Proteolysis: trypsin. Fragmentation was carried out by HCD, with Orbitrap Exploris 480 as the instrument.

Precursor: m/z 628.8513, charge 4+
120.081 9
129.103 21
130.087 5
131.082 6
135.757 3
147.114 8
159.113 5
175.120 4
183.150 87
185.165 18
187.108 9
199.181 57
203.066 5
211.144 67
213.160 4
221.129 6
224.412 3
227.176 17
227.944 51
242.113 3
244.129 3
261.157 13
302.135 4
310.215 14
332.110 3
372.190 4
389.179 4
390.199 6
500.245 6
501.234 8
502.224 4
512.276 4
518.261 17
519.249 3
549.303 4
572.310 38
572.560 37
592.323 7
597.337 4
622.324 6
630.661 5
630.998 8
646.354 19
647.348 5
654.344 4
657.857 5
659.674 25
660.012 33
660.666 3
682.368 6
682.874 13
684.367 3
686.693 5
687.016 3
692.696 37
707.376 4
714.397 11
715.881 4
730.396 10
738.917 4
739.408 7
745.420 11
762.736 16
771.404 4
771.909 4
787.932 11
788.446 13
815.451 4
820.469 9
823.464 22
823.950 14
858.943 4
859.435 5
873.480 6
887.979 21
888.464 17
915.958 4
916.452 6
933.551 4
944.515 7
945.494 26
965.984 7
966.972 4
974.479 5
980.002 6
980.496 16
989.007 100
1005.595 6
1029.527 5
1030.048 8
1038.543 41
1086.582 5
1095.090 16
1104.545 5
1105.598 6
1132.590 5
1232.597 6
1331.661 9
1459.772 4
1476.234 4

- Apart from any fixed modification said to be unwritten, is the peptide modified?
  Negative.

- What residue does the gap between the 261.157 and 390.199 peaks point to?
  Difference 129.042, in line with glutamate (E) (residue mass 129.043).

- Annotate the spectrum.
  y1 = 147.114 | y2 = 261.157 | y2++ = 131.082 | y3 = 390.199 | y4 = 518.261 | y5 = 646.354 | y6 = 745.420 | y7 = 873.480 | y8 = 944.515 | y11++ = 657.857 | y12++ = 714.397 | y13++ = 787.932 | y14++ = 823.464 | y14+++ = 549.303 | y15++ = 887.979 | y15+++ = 592.323 | y16++ = 945.494 | y16+++ = 630.661 | y17++ = 989.007 | y17+++ = 659.674 | y18++ = 1038.543 | y18+++ = 692.696 | y19++ = 1095.090 | y19+++ = 730.396 | y20+++ = 762.736 | y20++++ = 572.310 | b2 = 227.176 | b15++ = 820.469 | y1-H2O = 129.103 | y1-NH3 = 130.087 | y2-NH3 = 244.129 | y3-H2O = 372.190 | y4-H2O = 500.245 | y4-NH3 = 501.234 | y17-H2O++ = 980.002 | y17-NH3++ = 980.496 | y18-H2O++ = 1029.527 | y19-NH3++ = 1086.582 | a2 = 199.181 | internal VS-CO = 159.113 | internal LP-CO = 183.150 | internal LV-CO = 185.165 | internal VS = 187.108 | internal SD = 203.066 | internal LP = 211.144 | internal LV = 213.160 | internal VSD = 302.135 | internal PLV = 310.215 | internal SDE = 332.110 | internal PLVSD = 512.276 | imm(F) = 120.081 | y20++++ 13C = 572.560 | y16+++ 13C = 630.998 | y17+++ 13C = 660.012

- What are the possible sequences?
  LLPLVSDEAFIRDVAQVKQENK (high, 99%)